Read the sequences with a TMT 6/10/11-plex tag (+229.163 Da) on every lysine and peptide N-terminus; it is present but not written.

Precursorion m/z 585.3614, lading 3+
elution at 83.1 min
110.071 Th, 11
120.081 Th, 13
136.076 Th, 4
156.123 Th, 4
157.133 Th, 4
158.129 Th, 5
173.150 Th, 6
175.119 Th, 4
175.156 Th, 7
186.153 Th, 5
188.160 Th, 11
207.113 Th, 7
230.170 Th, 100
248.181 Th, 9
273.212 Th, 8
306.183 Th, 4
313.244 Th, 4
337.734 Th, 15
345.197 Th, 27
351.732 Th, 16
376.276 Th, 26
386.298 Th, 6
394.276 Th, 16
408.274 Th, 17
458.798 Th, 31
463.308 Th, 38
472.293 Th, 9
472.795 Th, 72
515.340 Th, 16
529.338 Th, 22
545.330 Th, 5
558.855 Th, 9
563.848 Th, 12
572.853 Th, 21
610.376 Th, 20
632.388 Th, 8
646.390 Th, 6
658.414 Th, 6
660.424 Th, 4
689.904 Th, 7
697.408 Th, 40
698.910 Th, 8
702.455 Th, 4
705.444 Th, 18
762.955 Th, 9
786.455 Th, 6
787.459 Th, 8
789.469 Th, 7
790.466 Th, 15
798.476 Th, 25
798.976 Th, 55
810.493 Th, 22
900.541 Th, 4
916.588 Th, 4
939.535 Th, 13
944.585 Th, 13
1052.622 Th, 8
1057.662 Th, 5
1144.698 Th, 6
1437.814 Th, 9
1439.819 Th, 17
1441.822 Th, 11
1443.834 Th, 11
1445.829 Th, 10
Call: DKLELSFSK
Chance of being right: 0.99
Formula: C72[13C]12H139N14[15N]3O22 | Theoretical neutral mass: 1753.0594 Da | Explained intensity: 56% | Bonds covered: 8 of 8 | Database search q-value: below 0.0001 | Source protein: N-myc-interactor (NMI, Q13287) | Residues: 175-183 | Precursor neutral mass: 1753.062 Da | Residues the ladder does not order: none
Assigned peaks:
- immonium F, 120.081
- intact tag, 230.170
- b1, 345.197
- b2²⁺, 351.732
- y1, 376.276
- b3²⁺, 408.274
- y2, 463.308
- b4²⁺, 472.795
- b5²⁺, 529.338
- b6-H2O²⁺, 563.848
- b6²⁺, 572.853
- y3, 610.376
- b7²⁺, 646.390
- b8²⁺, 689.904
- y4, 697.408
- b2, 702.455
- y8²⁺, 705.444
- y5, 810.493
- a4, 916.588
- y6, 939.535
- b4, 944.585
- y7, 1052.622
- b5, 1057.662
- b6, 1144.698

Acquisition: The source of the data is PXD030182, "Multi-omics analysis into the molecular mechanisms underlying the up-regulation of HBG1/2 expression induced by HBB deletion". The biological source of the sample is Homo sapiens. Sample conditions: strain: HUDEP2; material: cells; mixed conditions: wild type and HBB knockout. The sample was digested using trypsin. MS instrument: LTQ Orbitrap | fragmentation: HCD.